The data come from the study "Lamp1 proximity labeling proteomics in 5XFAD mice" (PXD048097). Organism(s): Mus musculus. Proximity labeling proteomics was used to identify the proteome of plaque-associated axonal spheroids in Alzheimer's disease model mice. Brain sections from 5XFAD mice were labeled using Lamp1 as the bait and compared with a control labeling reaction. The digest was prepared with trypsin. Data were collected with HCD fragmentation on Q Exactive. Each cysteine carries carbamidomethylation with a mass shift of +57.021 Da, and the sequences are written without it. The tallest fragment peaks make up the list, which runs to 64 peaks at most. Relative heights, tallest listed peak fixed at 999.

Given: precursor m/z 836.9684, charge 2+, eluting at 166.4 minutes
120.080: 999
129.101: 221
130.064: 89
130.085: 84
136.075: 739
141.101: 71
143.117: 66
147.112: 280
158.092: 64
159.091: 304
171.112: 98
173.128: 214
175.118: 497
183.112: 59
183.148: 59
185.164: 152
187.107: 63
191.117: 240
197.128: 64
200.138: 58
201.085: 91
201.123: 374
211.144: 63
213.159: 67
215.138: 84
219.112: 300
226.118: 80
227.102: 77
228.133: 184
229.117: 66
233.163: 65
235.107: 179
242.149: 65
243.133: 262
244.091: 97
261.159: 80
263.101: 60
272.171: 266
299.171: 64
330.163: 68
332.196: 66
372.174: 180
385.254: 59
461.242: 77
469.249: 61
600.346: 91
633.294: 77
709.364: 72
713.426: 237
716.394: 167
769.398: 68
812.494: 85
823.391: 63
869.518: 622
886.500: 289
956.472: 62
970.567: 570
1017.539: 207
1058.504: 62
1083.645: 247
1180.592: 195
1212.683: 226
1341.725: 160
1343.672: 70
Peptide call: AFLEELTGVLQSLPR
Confidence: near certain
Not ruled out: none in contention
Modifications: none
Formula: C76H125N19O23
Calculated mass: 1671.9196 Da
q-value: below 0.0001
From protein: Serine/threonine-protein kinase 11-interacting protein (Stk11ip, Q3TAA7)
Residues the ladder does not order: A1-F2, Q11-S12
Marked peaks: y(1) 175.118 | y(2) 272.171 | y(3) 385.254 | y(5) 600.346 | y(6) 713.426 | y(7) 812.494 | y(8) 869.518 | y(9) 970.567 | y(10) 1083.645 | y(11) 1212.683 | y(12) 1341.725 | b(2) 219.112 | b(3) 332.196 | b(4) 461.242 | y(1)-NH3 158.092 | a(2) 191.117 | int SL-CO 173.128 | int SL-H2O 183.112 | int LP-CO 183.148 | int VL-CO 185.164 | int LT-H2O 197.128 | int SL 201.123 | int LP 211.144 | int VL 213.159 | int LT 215.138 | int FL-CO 233.163 | int LQ 242.149 | int LE 243.133 | int FL 261.159 | int LEE 372.174 | imm(F) 120.080